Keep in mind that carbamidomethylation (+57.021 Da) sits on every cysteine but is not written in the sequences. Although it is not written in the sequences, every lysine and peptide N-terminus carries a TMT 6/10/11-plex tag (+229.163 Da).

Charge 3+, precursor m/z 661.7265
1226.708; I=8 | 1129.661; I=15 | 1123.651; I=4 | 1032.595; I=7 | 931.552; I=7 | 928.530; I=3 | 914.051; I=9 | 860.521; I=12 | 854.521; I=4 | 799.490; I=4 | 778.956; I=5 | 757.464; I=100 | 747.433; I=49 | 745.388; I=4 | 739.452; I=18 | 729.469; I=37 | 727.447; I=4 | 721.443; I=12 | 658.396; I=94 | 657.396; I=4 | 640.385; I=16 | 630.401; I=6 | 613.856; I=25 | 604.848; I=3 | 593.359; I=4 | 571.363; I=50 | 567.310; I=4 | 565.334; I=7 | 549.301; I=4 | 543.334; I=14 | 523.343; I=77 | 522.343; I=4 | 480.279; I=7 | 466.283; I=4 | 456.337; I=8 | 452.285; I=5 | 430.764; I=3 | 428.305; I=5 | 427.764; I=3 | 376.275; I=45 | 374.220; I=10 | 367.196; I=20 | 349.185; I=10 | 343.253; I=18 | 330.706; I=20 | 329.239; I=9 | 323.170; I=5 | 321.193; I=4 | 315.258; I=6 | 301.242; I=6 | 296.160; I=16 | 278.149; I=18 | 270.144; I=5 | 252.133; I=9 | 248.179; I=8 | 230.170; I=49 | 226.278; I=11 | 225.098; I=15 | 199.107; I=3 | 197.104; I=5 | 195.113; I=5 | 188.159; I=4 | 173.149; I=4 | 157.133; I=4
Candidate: LLDSVPPTAISHFK
P(correct): 0.99
Mods: only the fixed ones
Formula: C87[13C]8H153N19[15N]2O24
Theoretical neutral mass: 1982.1606 Da
Share of listed intensity explained: 84%
Backbone bonds with an ion: 13 of 13
From protein: Nucleolar RNA helicase 2 (DDX21, Q9NR30)
Position in protein: 582-595
Precursor neutral mass: 1982.158 Da
Residues whose order the peaks leave open: none
Fragment matches:
int. PP: 195.113
int. SH-CO: 197.104
int. PT: 199.107
int. SH: 225.098
intact tag: 230.170
int. PTA-H2O: 252.133
int. PTA: 270.144
int. PPT-H2O: 278.149
int. PPT: 296.160
a1: 315.258
y3 2+: 330.706
b1: 343.253
int. PPTA: 367.196
y4 2+: 374.220
y1: 376.275
y5 2+: 430.764
b2: 456.337
y6 2+: 466.283
int. PPTAI: 480.279
y2: 523.343
y8 2+: 565.334
int. PPTAIS: 567.310
b3: 571.363
y9-H2O 2+: 604.848
y9 2+: 613.856
a4: 630.401
b4-H2O: 640.385
b4: 658.396
a5: 729.469
b5-H2O: 739.452
y4: 747.433
b5: 757.464
b6: 854.521
y5: 860.521
y6: 931.552
y7: 1032.595
b9: 1123.651
y8: 1129.661
y9: 1226.708

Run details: The analysed material came from Homo sapiens. Sample details: strain: SaOS-2; material: osteosarcoma cells; tmt mix: MST4 overexpression and empty vector control, three replicates each. Proteins were subjected to digestion with trypsin. MS instrument: Orbitrap Fusion | fragmentation: HCD.